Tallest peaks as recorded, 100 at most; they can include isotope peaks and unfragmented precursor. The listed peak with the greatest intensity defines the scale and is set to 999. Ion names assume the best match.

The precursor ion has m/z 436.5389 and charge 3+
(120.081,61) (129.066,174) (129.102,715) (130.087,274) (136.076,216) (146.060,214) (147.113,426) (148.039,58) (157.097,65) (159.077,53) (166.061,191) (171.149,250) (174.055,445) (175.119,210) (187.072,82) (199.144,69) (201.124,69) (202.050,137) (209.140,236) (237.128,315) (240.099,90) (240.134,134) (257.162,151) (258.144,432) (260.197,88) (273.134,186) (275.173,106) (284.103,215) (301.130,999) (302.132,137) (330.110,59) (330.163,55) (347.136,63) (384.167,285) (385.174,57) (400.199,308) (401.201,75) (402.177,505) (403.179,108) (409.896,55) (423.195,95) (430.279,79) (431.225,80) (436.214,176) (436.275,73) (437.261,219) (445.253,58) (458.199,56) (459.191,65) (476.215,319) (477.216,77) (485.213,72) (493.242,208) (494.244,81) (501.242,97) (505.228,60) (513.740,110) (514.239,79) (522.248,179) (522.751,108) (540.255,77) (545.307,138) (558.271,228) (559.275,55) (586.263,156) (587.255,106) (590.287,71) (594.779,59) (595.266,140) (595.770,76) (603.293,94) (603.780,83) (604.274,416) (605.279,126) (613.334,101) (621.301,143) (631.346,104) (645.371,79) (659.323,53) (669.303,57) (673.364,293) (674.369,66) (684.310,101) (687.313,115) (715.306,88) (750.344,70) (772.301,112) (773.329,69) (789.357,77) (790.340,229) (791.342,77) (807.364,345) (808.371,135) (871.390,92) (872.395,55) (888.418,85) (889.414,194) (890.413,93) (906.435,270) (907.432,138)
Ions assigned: 147.113 y1, 275.173 y2, 493.242 y3, 621.301 y4, 750.344 y5, 807.364 y6, 906.435 y7, 522.248 y8²⁺, 603.780 y9²⁺, 402.177 b3, 501.242 b4, 558.271 b5, 687.313 b6, 129.102 y1-H2O, 130.087 y1-NH3, 257.162 y2-H2O, 258.144 y2-NH3, 476.215 y3-NH3, 603.293 y4-H2O, 604.274 y4-NH3, 789.357 y6-H2O, 790.340 y6-NH3, 888.418 y7-H2O, 889.414 y7-NH3, 513.740 y8-NH3²⁺, 594.779 y9-H2O²⁺, 595.266 y9-NH3²⁺, 384.167 b3-H2O, 540.255 b5-H2O, 669.303 b6-H2O, 237.128 a2, 157.097 int VG, 159.077 int GE-CO, 187.072 int GE, 273.134 int YH-CO, 301.130 int YH, 347.136 int QW[+31.9898], 400.199 int YHV, 136.076 immonium Y, 302.132 int YH+i, 385.174 b3-H2O+i, 401.201 int YHV+i, 403.179 b3+i, 477.216 y3-NH3+i, 494.244 y3+i, 514.239 y8-NH3²⁺+i, 522.751 y8²⁺+i, 559.275 b5+i, 595.770 y9-NH3²⁺+i, 605.279 y4-NH3+i, 791.342 y6-NH3+i, 808.371 y6+i, 890.413 y7-NH3+i, 907.432 y7+i
Putative peptide: TYHVGEQW[+31.9898]QK
Reliability: 0.90
Modifications: dioxidation on W8 | Theoretical neutral mass: 1306.5942 Da | Mass error: +0.5 ppm | Bonds covered: 9 of 9 | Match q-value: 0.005 | Neutral mass: 1306.595 Da

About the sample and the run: Conditions of this sample: strain: H9c2. Proteins were cut into peptides with trypsin. Method used for fragmentation: HCD.